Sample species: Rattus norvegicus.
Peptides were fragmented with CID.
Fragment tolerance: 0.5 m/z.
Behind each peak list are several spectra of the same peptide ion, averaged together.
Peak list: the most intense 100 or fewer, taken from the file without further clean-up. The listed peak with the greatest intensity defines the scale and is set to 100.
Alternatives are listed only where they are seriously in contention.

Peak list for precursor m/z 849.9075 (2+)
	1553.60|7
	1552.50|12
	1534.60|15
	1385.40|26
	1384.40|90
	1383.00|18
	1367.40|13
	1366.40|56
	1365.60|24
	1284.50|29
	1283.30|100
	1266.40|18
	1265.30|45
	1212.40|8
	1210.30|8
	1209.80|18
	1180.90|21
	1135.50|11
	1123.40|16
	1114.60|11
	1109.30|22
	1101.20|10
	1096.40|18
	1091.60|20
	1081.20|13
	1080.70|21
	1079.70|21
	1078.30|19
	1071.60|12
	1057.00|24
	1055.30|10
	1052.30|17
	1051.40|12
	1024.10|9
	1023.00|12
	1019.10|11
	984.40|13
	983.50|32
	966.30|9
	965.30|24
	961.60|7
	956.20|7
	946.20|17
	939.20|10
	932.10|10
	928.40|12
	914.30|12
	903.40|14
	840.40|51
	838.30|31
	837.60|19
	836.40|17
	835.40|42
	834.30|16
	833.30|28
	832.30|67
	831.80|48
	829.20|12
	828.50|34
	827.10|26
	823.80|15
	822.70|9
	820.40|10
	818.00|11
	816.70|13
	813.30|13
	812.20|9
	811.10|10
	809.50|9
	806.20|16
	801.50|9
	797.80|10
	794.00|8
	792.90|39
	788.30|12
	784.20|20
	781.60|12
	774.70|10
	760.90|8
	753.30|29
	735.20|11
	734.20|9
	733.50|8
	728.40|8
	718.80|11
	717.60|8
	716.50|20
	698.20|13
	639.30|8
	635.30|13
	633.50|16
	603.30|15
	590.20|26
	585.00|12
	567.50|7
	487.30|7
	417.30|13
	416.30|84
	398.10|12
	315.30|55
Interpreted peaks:
| m/z | ion |
|---|---|
| 315.30 | y3 |
| 416.30 | y4 |
| 487.30 | y5 |
| 590.20 | y6 |
| 753.30 | y7 |
| 983.50 | y9 |
| 1096.40 | y10 |
| 603.30 | b6 |
| 946.20 | b9 |
| 1109.30 | b10 |
| 1212.40 | b11 |
| 1283.30 | b12 |
| 1384.40 | b13 |
| 1552.50 | b15 |
| 698.20 | b7-H2O |
| 928.40 | b9-H2O |
| 1366.40 | b13-H2O |
| 1534.60 | b15-H2O |
| 417.30 | y4+i |
| 984.40 | y9+i |
| 1284.50 | b12+i |
| 1367.40 | b13-H2O+i |
| 1385.40 | b13+i |
| 1553.60 | b15+i |
Candidate: SCDLALLETYCATPAK
Est. probability: 99%
PTMs: none
Theoretical neutral mass: 1697.8004 Da
Cleavages seen: 8 of 15
From protein: Insulin-like growth factor 2 (Igf2, P01346)
Position in protein: 74-89